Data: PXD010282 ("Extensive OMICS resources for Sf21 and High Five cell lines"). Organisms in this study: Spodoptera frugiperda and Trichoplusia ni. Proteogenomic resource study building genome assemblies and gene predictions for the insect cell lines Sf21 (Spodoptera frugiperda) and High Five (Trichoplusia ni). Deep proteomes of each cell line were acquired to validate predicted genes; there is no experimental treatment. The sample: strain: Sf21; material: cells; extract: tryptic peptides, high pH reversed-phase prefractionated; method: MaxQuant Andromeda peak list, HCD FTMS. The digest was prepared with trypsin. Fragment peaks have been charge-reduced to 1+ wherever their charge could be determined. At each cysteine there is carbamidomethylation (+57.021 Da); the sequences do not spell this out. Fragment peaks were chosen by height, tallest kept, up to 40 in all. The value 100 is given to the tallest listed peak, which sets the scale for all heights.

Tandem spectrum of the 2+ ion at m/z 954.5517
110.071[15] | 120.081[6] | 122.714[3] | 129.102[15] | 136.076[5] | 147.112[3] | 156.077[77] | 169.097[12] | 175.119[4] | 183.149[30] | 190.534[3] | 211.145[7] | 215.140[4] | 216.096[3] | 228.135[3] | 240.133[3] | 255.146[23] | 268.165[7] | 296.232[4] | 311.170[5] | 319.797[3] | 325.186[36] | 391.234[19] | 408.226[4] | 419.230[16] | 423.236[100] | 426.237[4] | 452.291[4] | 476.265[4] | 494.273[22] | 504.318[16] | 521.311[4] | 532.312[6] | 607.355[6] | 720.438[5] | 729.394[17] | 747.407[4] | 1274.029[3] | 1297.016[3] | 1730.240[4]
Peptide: (-17.03)-QPLPLNTLNLTILAPAVH 0.99
Formula: C89H146N22O24
Mass error: +0.4 ppm
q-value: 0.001
Protein match: SFRICE_003965 (SFRICE_003965, A0A2H1VN68)
Protein positions: 155-172
Species: Spodoptera frugiperda
Fragment ions:
423.236 y4
156.077 y1
325.186 internal-PLN
183.149 internal-PL-CO
255.146 y2
494.273 y5
391.234 a4
729.394 b7-H2O
504.318 a5
419.230 b4
110.071 immonium H
169.097 internal-AP
268.165 internal-PAV
211.145 internal-PL
532.312 b5
607.355 y6
720.438 y7
426.237 internal-PLNT
215.140 internal-TL
747.407 b7
228.135 internal-LN
240.133 internal-APA
216.096 internal-NT